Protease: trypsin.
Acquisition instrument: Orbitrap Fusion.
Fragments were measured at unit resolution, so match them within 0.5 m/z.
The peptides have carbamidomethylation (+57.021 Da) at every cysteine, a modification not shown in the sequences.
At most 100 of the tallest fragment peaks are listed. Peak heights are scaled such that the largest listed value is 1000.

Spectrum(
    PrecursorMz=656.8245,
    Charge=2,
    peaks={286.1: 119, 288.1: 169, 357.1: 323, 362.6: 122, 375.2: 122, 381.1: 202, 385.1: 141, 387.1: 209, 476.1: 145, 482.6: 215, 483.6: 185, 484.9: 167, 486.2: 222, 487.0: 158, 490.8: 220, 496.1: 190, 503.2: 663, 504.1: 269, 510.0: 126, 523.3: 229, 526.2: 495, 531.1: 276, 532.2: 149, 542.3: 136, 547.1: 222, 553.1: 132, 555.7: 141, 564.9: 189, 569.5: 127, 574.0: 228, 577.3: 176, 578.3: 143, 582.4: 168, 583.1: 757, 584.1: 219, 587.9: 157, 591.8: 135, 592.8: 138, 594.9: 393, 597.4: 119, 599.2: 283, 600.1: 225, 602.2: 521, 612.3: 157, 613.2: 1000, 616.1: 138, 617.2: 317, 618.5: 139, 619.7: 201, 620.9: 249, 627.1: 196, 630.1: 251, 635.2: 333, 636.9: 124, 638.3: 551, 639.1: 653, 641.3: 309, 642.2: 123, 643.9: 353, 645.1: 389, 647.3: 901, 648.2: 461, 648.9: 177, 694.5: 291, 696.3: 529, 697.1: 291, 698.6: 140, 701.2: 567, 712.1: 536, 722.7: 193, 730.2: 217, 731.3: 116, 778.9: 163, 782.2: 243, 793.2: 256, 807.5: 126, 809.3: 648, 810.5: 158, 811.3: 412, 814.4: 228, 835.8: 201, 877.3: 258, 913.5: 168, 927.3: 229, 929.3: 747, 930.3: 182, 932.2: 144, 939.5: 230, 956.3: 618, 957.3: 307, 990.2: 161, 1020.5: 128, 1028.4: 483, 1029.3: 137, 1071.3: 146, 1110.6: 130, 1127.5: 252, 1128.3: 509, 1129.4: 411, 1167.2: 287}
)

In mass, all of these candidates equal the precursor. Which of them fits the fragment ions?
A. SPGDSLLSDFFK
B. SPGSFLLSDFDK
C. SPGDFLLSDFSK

The answer is C, SPGDFLLSDFSK. Ion types: b and y; matched: 6 for A, 6 for B and 15 for C.

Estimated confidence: confident
Fragment annotation: 381.1 y(3); 496.1 y(4); 583.1 y(5); 696.3 y(6); 809.3 y(7); 956.3 y(8); 1128.3 y(10); 564.9 y(10)^2; 613.2 y(11)^2; 357.1 b(4); 617.2 b(6); 730.2 b(7); 932.2 b(9); 476.1 a(5); 584.1 y(5)+i; 697.1 y(6)+i; 731.3 b(7)+i; 810.5 y(7)+i; 957.3 y(8)+i; 1129.4 y(10)+i